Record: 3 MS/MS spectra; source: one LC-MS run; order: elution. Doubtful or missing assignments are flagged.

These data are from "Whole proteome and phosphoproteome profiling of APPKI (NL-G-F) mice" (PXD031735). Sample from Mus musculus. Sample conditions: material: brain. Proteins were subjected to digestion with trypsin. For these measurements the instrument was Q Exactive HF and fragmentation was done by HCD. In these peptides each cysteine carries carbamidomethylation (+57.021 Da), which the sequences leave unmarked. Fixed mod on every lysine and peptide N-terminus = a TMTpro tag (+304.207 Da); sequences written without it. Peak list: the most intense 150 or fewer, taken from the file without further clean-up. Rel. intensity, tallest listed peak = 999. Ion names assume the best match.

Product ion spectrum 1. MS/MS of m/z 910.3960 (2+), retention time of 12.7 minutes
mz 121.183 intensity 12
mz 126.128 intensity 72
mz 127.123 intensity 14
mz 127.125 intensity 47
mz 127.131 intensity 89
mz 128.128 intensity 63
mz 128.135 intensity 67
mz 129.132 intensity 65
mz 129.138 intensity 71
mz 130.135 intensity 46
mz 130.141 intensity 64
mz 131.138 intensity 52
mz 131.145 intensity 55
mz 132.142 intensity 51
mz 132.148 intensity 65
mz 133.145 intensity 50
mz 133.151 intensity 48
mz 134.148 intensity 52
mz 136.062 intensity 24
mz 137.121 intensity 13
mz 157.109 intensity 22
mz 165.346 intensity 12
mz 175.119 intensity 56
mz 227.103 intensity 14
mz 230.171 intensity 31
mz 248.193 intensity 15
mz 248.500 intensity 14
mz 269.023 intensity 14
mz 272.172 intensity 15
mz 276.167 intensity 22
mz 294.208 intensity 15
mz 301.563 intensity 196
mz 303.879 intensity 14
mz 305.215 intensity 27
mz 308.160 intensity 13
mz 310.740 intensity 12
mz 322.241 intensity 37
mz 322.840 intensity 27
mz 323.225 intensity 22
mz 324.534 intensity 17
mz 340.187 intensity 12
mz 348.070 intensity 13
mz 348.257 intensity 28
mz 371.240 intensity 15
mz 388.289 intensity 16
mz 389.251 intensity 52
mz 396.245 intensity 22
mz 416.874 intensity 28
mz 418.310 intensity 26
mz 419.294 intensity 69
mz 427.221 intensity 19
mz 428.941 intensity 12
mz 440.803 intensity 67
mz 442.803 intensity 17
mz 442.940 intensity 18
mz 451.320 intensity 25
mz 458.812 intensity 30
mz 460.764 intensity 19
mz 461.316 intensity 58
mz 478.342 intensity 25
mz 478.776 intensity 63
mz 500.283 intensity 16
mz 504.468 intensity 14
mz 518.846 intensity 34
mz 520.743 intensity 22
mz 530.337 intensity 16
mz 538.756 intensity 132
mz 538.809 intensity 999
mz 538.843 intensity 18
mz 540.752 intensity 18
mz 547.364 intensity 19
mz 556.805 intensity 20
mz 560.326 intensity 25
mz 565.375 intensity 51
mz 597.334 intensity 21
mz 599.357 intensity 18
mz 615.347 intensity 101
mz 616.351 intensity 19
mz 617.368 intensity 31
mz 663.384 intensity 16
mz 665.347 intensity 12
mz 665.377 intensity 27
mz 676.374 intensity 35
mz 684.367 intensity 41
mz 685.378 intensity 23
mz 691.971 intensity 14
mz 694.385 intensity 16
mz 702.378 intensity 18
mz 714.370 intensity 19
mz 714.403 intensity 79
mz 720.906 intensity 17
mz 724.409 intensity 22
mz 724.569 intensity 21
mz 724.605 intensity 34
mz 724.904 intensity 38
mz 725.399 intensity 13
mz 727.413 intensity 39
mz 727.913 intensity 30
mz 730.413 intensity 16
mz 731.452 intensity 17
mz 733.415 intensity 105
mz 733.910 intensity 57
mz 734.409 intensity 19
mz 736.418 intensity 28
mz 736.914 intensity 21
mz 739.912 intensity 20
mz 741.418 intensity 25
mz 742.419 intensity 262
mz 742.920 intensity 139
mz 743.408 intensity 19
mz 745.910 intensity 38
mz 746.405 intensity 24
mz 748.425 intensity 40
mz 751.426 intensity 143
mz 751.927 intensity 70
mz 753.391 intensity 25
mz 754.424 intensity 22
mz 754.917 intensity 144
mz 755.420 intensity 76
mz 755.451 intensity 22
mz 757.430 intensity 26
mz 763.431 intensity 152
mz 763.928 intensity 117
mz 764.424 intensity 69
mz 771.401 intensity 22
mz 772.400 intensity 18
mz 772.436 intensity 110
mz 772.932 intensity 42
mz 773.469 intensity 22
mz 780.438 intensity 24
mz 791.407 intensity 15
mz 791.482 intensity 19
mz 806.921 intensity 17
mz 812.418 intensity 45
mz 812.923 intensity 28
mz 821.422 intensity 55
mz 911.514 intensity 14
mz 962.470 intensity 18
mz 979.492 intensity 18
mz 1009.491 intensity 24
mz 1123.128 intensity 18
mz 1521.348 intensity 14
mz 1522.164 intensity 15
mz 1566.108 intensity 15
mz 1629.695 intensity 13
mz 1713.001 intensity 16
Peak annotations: tag reporter (126.128), tag reporter (127.123), tag reporter (127.125), tag reporter (127.131), tag reporter (128.128), tag reporter (128.135), tag reporter (129.132), tag reporter (129.138), tag reporter (130.135), tag reporter (130.141), tag reporter (131.138), tag reporter (131.145), tag reporter (132.142), tag reporter (132.148), tag reporter (133.145), tag reporter (133.151), tag reporter (134.148), y1-H2O (157.109), y1 (175.119), y2 (276.167), whole tag (305.215), y3-H2O (371.240), y3 (389.251), b1 (461.316), y4-H2O (500.283), b2-H3PO4 (530.337), y5-H2O (597.334), y5 (615.347), y5+i (616.351), y6-H3PO4 (684.367), y7-H3PO4 (771.401), y7-H3PO4+i (772.400)
ID: RS(+79.97)S(+79.97)RSS(+79.97)PELTR, doubtful / RS(+79.97)S(+79.97)RS(+79.97)SPELTR, doubtful / RS(+79.97)SRS(+79.97)S(+79.97)PELTR, doubtful / RSS(+79.97)RS(+79.97)S(+79.97)PELTR, doubtful

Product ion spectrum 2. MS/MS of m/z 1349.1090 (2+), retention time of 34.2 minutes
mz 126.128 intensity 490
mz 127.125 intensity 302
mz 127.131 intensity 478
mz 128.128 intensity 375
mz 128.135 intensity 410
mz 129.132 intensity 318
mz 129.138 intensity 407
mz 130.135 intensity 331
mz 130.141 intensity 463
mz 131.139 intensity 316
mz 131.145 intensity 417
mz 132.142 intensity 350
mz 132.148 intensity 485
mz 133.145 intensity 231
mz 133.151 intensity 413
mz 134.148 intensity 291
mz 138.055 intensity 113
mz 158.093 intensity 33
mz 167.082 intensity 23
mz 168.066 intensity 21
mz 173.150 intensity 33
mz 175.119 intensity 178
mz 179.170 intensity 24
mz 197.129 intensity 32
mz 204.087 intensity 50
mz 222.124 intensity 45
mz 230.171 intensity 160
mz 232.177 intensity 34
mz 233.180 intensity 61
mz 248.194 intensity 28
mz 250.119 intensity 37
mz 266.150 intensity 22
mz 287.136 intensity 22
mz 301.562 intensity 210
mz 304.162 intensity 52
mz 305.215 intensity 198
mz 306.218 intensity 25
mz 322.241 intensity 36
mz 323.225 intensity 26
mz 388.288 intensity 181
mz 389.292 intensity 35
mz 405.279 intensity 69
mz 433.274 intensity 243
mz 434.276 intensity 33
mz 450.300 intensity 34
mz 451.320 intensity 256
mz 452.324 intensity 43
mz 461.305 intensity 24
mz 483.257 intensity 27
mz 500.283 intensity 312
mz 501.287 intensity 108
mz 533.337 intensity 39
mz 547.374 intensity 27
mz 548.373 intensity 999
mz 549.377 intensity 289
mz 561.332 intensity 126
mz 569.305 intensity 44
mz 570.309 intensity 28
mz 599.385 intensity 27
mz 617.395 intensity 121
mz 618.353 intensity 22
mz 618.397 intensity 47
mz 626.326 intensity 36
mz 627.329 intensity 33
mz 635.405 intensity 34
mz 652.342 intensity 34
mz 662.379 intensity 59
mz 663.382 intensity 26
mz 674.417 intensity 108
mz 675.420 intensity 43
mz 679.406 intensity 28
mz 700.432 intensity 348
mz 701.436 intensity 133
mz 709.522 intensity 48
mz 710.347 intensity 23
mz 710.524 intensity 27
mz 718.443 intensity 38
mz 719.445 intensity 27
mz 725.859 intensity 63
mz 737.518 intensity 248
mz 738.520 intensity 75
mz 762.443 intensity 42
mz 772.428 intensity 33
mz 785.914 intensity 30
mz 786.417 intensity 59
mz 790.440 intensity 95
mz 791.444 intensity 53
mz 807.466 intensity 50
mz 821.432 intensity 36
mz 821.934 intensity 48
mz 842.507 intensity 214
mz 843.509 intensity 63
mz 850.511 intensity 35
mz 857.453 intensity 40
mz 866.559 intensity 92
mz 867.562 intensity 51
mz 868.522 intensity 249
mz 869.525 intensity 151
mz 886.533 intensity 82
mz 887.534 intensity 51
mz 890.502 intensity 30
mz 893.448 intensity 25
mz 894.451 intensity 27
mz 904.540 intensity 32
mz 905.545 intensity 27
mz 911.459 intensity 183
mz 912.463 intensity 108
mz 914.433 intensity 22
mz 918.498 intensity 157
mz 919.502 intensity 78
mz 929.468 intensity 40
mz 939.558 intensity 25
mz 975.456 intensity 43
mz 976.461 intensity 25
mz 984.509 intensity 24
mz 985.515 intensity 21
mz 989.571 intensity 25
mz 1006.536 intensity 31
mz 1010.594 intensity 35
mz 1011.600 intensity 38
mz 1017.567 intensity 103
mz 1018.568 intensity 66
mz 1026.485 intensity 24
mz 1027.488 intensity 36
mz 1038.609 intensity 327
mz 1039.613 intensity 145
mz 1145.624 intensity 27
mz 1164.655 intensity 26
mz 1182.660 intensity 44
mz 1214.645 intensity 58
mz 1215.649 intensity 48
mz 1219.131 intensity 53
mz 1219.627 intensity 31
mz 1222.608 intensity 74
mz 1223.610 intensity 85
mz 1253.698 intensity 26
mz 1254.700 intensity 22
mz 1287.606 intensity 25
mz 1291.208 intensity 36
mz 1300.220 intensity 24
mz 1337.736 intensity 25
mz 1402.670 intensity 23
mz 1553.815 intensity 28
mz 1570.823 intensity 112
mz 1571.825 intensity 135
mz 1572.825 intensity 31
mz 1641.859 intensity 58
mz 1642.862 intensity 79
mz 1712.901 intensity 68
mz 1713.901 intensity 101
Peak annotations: tag reporter (126.128), tag reporter (127.125), tag reporter (127.131), tag reporter (128.128), tag reporter (128.135), tag reporter (129.132), tag reporter (129.138), tag reporter (130.135), tag reporter (130.141), tag reporter (131.139), tag reporter (131.145), tag reporter (132.142), tag reporter (132.148), tag reporter (133.145), tag reporter (133.151), tag reporter (134.148), y1-NH3 (158.093), y1 (175.119), y2-NH3 (287.136), y2 (304.162), whole tag (305.215), whole tag+i (306.218), a1 (405.279), b1 (433.274), b1+i (434.276), y4-NH3 (483.257), y4 (500.283), y4+i (501.287), a2 (533.337), b2 (561.332), y5-H3PO4 (569.305), y5-H3PO4+i (570.309), b3 (662.379), b3+i (663.382), a4 (762.443), b4-H2O (772.428), b4 (790.440), b4+i (791.444), a5 (890.502), b5 (918.498), b5+i (919.502), y9-H3PO4 (975.456), y9-H3PO4+i (976.461), a6 (989.571), b6 (1017.567), b6+i (1018.568), b7 (1145.624), b8-H3PO4 (1214.645), b8-H3PO4+i (1215.649)
ID: QQTQQVQS(+79.97)PVDSATM(+15.99)S(+79.97)PVER with an M+1 precursor, fairly confident

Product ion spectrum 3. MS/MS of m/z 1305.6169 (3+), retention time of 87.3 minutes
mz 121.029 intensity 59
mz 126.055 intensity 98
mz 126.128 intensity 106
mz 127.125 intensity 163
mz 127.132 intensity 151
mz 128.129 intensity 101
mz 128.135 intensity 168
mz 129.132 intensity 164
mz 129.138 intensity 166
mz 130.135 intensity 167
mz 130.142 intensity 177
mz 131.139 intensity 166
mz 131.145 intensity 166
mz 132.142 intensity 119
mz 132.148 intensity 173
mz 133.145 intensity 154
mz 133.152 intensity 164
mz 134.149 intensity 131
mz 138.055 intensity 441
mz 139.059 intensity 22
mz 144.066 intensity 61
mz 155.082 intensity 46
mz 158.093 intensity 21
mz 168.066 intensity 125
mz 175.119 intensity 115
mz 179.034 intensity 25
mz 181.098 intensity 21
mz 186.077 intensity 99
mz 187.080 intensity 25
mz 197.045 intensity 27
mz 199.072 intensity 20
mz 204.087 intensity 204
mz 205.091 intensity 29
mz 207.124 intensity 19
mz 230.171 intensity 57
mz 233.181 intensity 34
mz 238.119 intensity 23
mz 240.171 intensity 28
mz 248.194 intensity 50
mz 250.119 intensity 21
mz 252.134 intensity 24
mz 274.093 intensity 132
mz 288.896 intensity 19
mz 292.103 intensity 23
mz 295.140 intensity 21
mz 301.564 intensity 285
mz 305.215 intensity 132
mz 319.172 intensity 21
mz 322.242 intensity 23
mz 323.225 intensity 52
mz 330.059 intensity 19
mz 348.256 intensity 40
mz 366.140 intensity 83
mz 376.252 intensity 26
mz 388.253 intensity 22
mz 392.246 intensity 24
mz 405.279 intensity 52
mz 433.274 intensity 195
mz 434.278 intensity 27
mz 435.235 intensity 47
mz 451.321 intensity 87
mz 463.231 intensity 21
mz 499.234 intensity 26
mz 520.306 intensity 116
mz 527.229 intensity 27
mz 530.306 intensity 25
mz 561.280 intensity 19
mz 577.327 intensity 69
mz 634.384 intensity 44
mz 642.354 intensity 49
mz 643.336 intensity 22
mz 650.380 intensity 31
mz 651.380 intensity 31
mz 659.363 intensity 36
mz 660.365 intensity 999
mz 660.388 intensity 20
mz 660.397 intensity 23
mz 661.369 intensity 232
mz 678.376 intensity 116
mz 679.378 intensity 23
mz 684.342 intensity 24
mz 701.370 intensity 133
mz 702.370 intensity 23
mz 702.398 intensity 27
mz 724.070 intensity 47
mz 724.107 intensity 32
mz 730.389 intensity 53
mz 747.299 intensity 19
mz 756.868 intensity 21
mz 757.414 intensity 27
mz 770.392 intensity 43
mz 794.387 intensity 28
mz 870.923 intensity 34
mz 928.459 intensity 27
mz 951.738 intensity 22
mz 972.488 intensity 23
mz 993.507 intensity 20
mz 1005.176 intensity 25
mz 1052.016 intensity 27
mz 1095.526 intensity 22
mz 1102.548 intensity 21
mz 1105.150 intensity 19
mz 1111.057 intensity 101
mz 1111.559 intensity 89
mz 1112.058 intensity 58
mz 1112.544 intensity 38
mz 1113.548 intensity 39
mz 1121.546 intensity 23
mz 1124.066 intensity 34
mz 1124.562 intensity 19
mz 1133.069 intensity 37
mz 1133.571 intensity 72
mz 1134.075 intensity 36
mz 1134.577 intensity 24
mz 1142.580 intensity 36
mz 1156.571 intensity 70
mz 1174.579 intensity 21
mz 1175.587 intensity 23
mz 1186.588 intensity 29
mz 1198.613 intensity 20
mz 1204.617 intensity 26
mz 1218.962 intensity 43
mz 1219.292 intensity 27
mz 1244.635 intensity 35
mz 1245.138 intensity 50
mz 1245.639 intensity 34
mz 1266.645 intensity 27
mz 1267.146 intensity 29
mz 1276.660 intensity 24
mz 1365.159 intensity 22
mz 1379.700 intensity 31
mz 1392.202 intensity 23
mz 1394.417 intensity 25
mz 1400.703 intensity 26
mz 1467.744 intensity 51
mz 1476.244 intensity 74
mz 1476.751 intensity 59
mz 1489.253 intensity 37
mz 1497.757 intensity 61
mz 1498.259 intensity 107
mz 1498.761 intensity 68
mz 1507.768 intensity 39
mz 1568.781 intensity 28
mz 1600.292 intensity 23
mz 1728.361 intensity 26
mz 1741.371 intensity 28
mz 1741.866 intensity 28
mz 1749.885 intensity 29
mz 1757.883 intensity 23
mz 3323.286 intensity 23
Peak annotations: tag reporter (126.128), tag reporter (127.125), tag reporter (127.132), tag reporter (128.129), tag reporter (128.135), tag reporter (129.132), tag reporter (129.138), tag reporter (130.135), tag reporter (130.142), tag reporter (131.139), tag reporter (131.145), tag reporter (132.142), tag reporter (132.148), tag reporter (133.145), tag reporter (133.152), tag reporter (134.149), y1-NH3 (158.093), y1 (175.119), internal PPG (252.134), whole tag (305.215), a1 (405.279), b1 (433.274), b1+i (434.278), b2 (520.306), internal PPGM(+15.99)GA (527.229), y4 (530.306), b3 (577.327), a4 (650.380), a4+i (651.380), b4-H2O (660.365), b4-H2O+i (661.369), b4 (678.376), b4+i (679.378), y7-NH3 (684.342), y7 (701.370), y7+i (702.370), b5-H2O (757.414), y8-H3PO4 (770.392), y19-H3PO4²⁺ (870.923), y10-H3PO4 (972.488), b9 (1133.571), b9+i (1134.577), y12-H3PO4 (1156.571), b10-H2O (1186.588)
ID: QSGTPPGM(+15.99)GAPGIPGAS(+79.97)IVGGAGGREPSTTS(+79.97)GGGQLNR with an M+1 precursor, tentative / QSGT(+79.97)PPGM(+15.99)GAPGIPGASIVGGAGGREPSTTS(+79.97)GGGQLNR with an M+1 precursor, doubtful